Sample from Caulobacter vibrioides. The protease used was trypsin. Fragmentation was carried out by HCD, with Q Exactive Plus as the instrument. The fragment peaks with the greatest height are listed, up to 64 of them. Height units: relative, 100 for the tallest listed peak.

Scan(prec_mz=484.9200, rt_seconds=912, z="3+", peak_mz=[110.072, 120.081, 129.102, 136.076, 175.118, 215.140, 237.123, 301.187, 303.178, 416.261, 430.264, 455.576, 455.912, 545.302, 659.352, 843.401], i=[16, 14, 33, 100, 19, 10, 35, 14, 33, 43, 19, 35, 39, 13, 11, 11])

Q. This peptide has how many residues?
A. 13 residues in total.

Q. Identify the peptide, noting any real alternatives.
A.
- KTSIYGGSNEIQR (confident)

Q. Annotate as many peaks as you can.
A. 175.118 = y(1); 303.178 = y(2); 416.261 = y(3); 545.302 = y(4); 659.352 = y(5); 430.264 = b(4); 843.401 = y(8)-NH3; 136.076 = imm. Y

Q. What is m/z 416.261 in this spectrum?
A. The peak at m/z 416.261 belongs to y(3), i.e. the last 3 residues (IQR), charge 1+.

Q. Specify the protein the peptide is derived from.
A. Acyl-CoA dehydrogenase (CCNA_01368, A0A0H3C7R5), residues 382 to 394.